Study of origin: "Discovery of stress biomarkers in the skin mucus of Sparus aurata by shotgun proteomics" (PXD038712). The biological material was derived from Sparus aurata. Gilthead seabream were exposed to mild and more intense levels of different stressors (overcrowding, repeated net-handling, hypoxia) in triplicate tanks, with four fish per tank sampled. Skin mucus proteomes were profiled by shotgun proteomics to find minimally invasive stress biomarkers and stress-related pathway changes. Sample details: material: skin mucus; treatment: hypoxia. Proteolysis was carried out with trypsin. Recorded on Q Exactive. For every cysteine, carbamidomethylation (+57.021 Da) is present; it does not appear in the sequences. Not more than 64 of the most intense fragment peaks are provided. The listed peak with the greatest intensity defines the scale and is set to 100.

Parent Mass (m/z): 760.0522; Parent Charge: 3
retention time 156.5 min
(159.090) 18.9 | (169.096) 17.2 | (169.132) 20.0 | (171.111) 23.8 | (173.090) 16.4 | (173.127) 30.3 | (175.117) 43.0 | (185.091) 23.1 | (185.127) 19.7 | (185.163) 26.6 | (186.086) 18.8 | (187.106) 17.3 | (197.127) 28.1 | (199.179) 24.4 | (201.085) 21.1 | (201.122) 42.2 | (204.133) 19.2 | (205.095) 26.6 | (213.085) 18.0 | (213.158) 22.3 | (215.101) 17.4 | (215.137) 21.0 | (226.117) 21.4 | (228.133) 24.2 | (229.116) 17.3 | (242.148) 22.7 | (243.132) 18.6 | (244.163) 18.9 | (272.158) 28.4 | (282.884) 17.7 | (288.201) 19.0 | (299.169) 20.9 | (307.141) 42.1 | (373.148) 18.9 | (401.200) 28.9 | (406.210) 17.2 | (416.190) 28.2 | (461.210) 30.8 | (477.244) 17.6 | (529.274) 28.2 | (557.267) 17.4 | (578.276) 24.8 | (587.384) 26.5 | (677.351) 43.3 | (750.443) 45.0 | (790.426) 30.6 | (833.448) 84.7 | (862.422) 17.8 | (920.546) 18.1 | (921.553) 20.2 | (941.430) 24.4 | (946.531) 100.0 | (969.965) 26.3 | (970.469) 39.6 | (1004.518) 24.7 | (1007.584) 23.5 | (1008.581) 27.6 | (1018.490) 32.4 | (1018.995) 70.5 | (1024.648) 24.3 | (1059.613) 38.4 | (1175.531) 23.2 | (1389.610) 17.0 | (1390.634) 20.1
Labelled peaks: {"173.09": "a2+", "187.11": "y2-NH3+", "201.09": "b2+", "204.13": "y2+", "578.28": "y6+", "677.35": "y7+", "790.43": "y8+", "941.43": "b8+", "1004.52": "y10+", "1175.53": "b10+", "1389.61": "b12+"}
First choice: AEFEVHEVYAVDVLVSTGEGK - 0.90
PTMs: none | Elemental formula: C102H156N24O35 | Precursor error: +8.0 ppm | Share of listed intensity explained: 15% | Backbone bonds with an ion: 9 of 20 | Measured neutral mass: 2277.135 Da | Stretches of unproven order: A1-E2, F3-V8, Y9-A10, S16-E19, G20-K21